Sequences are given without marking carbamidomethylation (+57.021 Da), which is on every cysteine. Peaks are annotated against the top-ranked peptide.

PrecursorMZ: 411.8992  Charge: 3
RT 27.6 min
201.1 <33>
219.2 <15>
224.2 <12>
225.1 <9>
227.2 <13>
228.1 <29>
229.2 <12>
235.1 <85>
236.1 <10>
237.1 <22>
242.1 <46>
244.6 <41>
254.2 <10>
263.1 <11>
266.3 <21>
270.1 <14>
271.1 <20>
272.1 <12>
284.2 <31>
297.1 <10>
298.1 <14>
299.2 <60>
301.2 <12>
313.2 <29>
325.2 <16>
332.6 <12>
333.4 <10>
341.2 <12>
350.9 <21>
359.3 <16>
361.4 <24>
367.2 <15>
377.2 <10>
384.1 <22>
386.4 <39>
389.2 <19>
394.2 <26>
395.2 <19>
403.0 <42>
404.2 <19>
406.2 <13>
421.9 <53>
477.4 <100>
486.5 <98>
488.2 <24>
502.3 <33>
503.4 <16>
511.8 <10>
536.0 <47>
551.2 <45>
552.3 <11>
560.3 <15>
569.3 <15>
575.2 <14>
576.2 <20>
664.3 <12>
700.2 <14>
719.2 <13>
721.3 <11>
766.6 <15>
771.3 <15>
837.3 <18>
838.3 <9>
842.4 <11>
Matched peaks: 235.1 -> a2+, 263.1 -> b2+, 350.9 -> y5++, 386.4 -> y6++, 389.2 -> y3+, 406.2 -> p-H2O+++, 421.9 -> y7++, 486.5 -> y8++, 502.3 -> y4+, 536.0 -> y9++, 842.4 -> y7+
Putative IDs: {"YVEAAK[+70.0419]LVDR": "80%", "another sequence or form": "20%"}
Precursor neutral mass: 1232.676 Da

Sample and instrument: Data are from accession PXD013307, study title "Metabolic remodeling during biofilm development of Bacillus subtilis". The sample was prepared from Bacillus subtilis subsp. subtilis NCIB 3610 = ATCC 6051 = DSM 10. Proteins were proteolysed with trypsin. Fragmented using HCD. Fragment tolerance: 0.5 m/z.